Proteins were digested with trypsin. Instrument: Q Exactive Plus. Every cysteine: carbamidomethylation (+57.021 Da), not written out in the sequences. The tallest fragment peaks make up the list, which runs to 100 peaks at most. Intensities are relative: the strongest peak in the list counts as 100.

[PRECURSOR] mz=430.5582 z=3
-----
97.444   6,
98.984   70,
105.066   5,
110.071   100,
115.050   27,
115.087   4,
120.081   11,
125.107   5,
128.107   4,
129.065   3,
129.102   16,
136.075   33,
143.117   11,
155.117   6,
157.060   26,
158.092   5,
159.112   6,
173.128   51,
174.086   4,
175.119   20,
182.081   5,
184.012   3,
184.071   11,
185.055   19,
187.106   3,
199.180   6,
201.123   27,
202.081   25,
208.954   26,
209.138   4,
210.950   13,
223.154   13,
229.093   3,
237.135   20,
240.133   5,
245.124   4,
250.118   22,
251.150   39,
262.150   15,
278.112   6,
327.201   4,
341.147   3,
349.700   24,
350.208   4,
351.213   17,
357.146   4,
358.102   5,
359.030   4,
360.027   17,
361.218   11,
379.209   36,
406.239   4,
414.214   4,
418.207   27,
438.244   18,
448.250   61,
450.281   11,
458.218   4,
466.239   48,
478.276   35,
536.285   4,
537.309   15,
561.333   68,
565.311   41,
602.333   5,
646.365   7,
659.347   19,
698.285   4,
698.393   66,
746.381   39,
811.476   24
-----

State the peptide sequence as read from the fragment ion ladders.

The precursor's neutral mass is 1288.653 Da, given m/z 430.5582 and charge 3+.

y series, read from the C-terminus, beginning at water plus a proton (19.018):
y1 175.119: +156.101 = R
y2 262.150: +87.031 = S
y3 361.218: +99.068 = V
y4 448.250: +87.032 = S
y5 561.333: +113.083 = L/I
y6 698.393: +137.060 = H
y7 811.476: +113.083 = L/I
Whole peptide (MH+) minus the last y ion: 478.18 = a stretch that the mass alone does not identify

Result: <gap 478.18>LHLSVSR, incomplete where a mass is shown. L is written for L/I.

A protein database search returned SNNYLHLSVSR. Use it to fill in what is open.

The gap of 478.18 is SNNY, calculated 478.181.
Calculated mass 1288.652 Da; observed 1288.653 Da.

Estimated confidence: 99%
Matched peaks: 175.119 -> y(1) | 262.150 -> y(2) | 361.218 -> y(3) | 448.250 -> y(4) | 561.333 -> y(5) | 698.393 -> y(6) | 349.700 -> y(6) 2+ | 811.476 -> y(7) | 406.239 -> y(7) 2+ | 202.081 -> b(2) | 158.092 -> y(1)-NH3 | 245.124 -> y(2)-NH3 | 536.285 -> y(9)-NH3 2+ | 184.071 -> b(2)-H2O | 185.055 -> b(2)-NH3 | 174.086 -> a(2) | 414.214 -> int. YLH | 110.071 -> immonium H | 136.075 -> immonium Y